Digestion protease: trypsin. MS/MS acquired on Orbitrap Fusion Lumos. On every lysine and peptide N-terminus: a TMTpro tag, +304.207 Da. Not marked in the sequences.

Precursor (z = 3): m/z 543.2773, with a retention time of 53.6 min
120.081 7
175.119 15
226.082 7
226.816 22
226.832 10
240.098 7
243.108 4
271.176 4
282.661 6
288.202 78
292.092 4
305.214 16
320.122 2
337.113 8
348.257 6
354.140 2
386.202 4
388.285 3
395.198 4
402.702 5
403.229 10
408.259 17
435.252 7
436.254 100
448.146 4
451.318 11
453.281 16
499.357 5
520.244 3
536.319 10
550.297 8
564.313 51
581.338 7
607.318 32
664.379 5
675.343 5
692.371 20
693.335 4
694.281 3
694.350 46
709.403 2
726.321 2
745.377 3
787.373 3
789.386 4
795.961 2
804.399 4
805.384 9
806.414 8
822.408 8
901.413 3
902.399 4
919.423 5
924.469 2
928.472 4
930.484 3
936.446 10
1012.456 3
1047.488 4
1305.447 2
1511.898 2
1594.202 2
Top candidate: MQQNQSGFDLR
Estimated probability: 0.99
Other candidates: none
Elemental formula: C62[13C]7H111N19[15N]2O22S
Precursor mass error: -0.5 ppm
Share of listed intensity explained: 73%
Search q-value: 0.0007
Neutral mass: 1626.810 Da
Interpreted peaks: {"436.254": "b1", "288.202": "y2", "564.313": "b2", "694.350": "y6", "607.318": "y5", "692.371": "b3", "408.259": "a1", "305.214": "whole tag", "175.119": "y1", "536.319": "a2", "936.446": "y8", "403.229": "y3", "805.384": "y7-17", "822.408": "y7", "806.414": "b4", "550.297": "y4", "120.081": "imm F", "402.702": "y7-18(2+)", "664.379": "a3", "675.343": "b3-17", "919.423": "y8-17", "271.176": "y2-17", "804.399": "y7-18", "243.108": "internal QN", "386.202": "y3-17", "789.386": "b4-17", "1047.488": "y9-17", "320.122": "internal GFD"}